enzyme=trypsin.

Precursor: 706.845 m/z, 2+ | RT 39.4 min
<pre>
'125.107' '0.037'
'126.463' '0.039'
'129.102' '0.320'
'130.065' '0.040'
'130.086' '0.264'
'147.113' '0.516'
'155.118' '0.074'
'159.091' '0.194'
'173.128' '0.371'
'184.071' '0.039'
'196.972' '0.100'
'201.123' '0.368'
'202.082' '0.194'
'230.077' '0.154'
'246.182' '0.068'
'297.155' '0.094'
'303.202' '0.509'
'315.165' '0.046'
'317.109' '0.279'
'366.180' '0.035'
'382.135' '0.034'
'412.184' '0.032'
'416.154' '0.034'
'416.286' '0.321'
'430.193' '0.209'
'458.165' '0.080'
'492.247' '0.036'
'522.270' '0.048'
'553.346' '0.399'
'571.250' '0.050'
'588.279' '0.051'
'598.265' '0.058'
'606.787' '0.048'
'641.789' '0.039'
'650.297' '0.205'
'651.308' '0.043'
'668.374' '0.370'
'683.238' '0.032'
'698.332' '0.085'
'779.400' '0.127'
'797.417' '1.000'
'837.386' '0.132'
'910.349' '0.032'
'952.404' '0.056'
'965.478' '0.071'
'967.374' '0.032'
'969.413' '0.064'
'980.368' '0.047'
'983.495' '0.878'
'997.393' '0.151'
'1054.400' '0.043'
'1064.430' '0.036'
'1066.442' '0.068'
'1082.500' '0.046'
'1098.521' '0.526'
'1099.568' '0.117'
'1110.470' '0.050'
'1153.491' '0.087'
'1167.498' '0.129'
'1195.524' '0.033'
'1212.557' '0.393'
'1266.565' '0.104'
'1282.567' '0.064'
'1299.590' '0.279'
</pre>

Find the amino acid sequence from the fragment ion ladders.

Precursor m/z 706.845, charge 2+, neutral mass 1411.675 Da.

y ladder (C-terminus first), start = water + proton (19.018):
y1 147.113: +128.095 = K
y2 246.182: +99.069 = V
y3 303.202: +57.020 = G
y4 416.286: +113.084 = L/I
y5 553.346: +137.060 = H
y6 668.374: +115.028 = D
y7 797.417: +129.043 = E
y8 983.495: +186.078 = W
y9 1098.521: +115.026 = D
y10 1212.557: +114.036 = N
y11 1299.590: +87.033 = S
Subtracting the last y ion from MH+: 113.09 = L/I

From a start of one proton (1.007), the b ions read from the N-terminal end:
b2 201.123: +200.116 = perhaps L/I + S, or T + V (order unknown)
b3 315.165: +114.042 = N
b4 430.193: +115.028 = D
b? 997.393: +567.200 = an unresolved gap
b? 1110.470: +113.077 = L/I
b? 1167.498: +57.028 = G
b? 1266.565: +99.067 = V
From the end of the b ladder to the whole peptide (MH+, less water): 128.11 = K

Peptide match LSNDWEDHLGVK; calc. mass 1411.673 Da. The ladders do not distinguish L from I.

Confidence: 99%
Fragment assignments: 797.417 is y7; 983.495 is y8; 1098.521 is y9; 147.113 is y1; 303.202 is y3; 553.346 is y5; 1212.557 is y10; 173.128 is a2; 668.374 is y6; 201.123 is b2; 416.286 is y4; 129.102 is y1-18; 1299.590 is y11; 317.109 is int SND; 130.086 is y1-17; 430.193 is b4; 650.297 is y11(2+); 202.082 is int SN; 159.091 is W immonium; 230.077 is int ND; 997.393 is b8; 1167.498 is b10; 779.400 is y7-18; 1266.565 is b11; 297.155 is b3-18; 698.332 is prec-17(2+); 965.478 is y8-18; 246.182 is y2; 1282.567 is y11-17; 598.265 is b5-18; 1110.470 is b9; 606.787 is y10(2+); 980.368 is b8-17; 315.165 is b3; 184.071 is int SN-18; 641.789 is y11-17(2+); 492.247 is y8(2+); 382.135 is int EDH; 416.154 is int NDW; 1195.524 is y10-17; 412.184 is b4-18